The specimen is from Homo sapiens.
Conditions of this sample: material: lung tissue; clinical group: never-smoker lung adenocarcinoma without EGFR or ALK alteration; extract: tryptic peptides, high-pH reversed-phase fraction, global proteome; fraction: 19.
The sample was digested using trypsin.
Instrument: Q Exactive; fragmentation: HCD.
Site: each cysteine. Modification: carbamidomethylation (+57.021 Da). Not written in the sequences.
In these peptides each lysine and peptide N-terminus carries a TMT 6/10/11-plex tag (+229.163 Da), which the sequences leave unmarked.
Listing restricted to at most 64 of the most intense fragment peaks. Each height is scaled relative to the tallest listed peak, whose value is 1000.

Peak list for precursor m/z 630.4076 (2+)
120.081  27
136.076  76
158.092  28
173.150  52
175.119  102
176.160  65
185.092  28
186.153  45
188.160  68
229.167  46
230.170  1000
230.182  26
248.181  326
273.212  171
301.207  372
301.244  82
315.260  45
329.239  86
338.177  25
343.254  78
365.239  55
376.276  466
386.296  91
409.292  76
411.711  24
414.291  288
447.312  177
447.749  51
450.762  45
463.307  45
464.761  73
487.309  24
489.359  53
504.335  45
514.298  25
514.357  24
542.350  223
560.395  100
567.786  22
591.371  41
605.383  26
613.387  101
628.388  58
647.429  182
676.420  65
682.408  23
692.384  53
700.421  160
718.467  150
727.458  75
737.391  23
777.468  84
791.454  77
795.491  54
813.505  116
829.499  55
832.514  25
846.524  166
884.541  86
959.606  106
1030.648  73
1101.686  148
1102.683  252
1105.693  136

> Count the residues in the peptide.
8 amino acid residues.

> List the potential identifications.
1. AIQASLAK 0.95

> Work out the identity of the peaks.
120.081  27 ?
136.076  76 ?
158.092  28 ?
173.150  52 ?
175.119  102 ?
176.160  65 ?
185.092  28 ?
186.153  45 ?
188.160  68 ?
229.167  46 ?
230.170  1000 cleaved tag
230.182  26 ?
248.181  326 ?
273.212  171 a_1
301.207  372 b_1
301.244  82 ?
315.260  45 ?
329.239  86 ?
338.177  25 ?
343.254  78 ?
365.239  55 ?
376.276  466 y_1
386.296  91 a_2
409.292  76 ?
411.711  24 ?
414.291  288 b_2
447.312  177 y_2
447.749  51 ?
450.762  45 ?
463.307  45 ?
464.761  73 ?
487.309  24 ?
489.359  53 ?
504.335  45 ?
514.298  25 ?
514.357  24 a_3
542.350  223 b_3
560.395  100 y_3
567.786  22 ?
591.371  41 ?
605.383  26 ?
613.387  101 b_4
628.388  58 ?
647.429  182 y_4
676.420  65 ?
682.408  23 b_5-H2O
692.384  53 ?
700.421  160 b_5
718.467  150 y_5
727.458  75 ?
737.391  23 ?
777.468  84 ?
791.454  77 ?
795.491  54 b_6-H2O
813.505  116 b_6
829.499  55 y_6-NH3
832.514  25 ?
846.524  166 y_6
884.541  86 b_7
959.606  106 y_7
1030.648  73 ?
1101.686  148 ?
1102.683  252 ?
1105.693  136 ?

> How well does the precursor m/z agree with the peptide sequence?
The deviation from the calculated m/z of 630.4080 is -0.7 ppm.